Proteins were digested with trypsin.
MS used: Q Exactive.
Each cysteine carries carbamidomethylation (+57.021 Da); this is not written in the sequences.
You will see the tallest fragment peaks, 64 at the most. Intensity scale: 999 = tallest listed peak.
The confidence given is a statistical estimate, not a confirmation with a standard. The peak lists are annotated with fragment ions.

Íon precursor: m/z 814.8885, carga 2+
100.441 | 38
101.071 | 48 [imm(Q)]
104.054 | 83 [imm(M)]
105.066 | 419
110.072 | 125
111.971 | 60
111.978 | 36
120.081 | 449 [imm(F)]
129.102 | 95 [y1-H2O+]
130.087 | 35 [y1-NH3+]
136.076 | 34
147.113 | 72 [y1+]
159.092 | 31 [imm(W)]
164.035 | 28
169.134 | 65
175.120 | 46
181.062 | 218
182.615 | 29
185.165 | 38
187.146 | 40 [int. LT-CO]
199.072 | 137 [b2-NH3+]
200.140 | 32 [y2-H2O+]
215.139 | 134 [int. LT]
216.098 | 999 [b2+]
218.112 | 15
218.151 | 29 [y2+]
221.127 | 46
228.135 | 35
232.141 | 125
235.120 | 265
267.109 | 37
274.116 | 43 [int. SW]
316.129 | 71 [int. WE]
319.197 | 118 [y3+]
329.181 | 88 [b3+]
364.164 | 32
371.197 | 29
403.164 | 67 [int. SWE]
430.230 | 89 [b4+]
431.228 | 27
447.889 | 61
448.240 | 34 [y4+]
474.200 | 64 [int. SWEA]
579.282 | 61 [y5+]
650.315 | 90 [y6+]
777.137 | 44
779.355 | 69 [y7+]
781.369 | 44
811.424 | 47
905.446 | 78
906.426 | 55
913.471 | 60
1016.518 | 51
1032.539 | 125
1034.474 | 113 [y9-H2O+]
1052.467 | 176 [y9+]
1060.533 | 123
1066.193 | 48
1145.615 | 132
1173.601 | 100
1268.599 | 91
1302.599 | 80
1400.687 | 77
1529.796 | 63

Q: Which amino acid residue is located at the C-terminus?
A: Lysine (K).

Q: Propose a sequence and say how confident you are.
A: SQLTFSWEAMETAK
Estimated probability: 99%